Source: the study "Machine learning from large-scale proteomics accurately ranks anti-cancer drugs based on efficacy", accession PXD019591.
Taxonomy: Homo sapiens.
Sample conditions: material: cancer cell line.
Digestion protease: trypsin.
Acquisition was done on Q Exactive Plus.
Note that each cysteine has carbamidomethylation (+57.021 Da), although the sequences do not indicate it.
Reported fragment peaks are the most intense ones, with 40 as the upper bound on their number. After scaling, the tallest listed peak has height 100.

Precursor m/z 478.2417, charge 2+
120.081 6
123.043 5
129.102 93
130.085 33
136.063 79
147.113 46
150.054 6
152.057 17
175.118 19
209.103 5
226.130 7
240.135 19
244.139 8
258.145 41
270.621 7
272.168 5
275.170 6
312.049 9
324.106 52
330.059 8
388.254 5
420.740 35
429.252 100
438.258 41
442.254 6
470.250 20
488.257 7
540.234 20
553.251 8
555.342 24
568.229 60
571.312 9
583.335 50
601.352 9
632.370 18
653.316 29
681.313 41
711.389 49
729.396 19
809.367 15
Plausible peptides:
1) RS[Phospho]PFLQK (98%)
Molecular formula: C40H67N12O13P | Theoretical neutral mass: 954.4688 Da | Intensity explained: 67% | Backbone bonds with an ion: 4 of 6 | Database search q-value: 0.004 | Observed mass: 954.469 Da | Peptide ends: one end was not made by the enzyme
Peak assignments:
120.081 6 imm(F)
123.043 5 unassigned
129.102 93 y1-H2O
130.085 33 y1-NH3
136.063 79 unassigned
147.113 46 y1
150.054 6 unassigned
152.057 17 unassigned
175.118 19 unassigned
209.103 5 unassigned
226.130 7 b2-H3PO4
240.135 19 unassigned
244.139 8 unassigned
258.145 41 y2-NH3
270.621 7 unassigned
272.168 5 unassigned
275.170 6 y2
312.049 9 unassigned
324.106 52 b2
330.059 8 unassigned
388.254 5 y3
420.740 35 unassigned
429.252 100 p-H3PO4 2+
438.258 41 unassigned
442.254 6 unassigned
470.250 20 b4-H3PO4
488.257 7 unassigned
540.234 20 a4
553.251 8 unassigned
555.342 24 unassigned
568.229 60 b4
571.312 9 unassigned
583.335 50 b5-H3PO4
601.352 9 unassigned
632.370 18 y5
653.316 29 a5
681.313 41 b5
711.389 49 b6-H3PO4
729.396 19 unassigned
809.367 15 b6